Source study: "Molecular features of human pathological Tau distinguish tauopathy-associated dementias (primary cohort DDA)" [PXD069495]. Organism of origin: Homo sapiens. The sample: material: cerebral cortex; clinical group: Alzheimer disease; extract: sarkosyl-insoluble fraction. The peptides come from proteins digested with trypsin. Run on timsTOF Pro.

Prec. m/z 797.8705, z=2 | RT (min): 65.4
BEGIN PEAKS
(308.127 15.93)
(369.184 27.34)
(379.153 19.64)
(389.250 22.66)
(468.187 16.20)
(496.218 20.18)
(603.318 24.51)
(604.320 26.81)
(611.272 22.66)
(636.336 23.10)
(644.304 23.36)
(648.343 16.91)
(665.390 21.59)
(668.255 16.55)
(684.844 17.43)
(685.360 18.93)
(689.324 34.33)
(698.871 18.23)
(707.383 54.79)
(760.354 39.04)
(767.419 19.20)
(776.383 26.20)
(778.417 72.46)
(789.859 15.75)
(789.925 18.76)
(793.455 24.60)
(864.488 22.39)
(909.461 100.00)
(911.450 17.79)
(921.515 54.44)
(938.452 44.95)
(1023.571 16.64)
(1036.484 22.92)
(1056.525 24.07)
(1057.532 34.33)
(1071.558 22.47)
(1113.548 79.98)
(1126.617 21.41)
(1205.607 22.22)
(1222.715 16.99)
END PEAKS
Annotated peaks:
m/z 308.13: b3
m/z 636.34: y5
m/z 644.30: y11(2+)
m/z 668.26: b6-H2O
m/z 707.38: y6
m/z 778.42: y7
m/z 909.46: y8
m/z 1056.53: y9
m/z 1113.55: y10
Rank 1: SGYC(pam)GFMAANLYAR [0.99]
Theoretical neutral mass: 1593.7068 Da; Share of listed intensity explained: 35%; Measured neutral mass: 1593.726 Da; Peptide ends: one end was not made by the enzyme; Residues whose order the peaks leave open: S1-Y3, N10-R14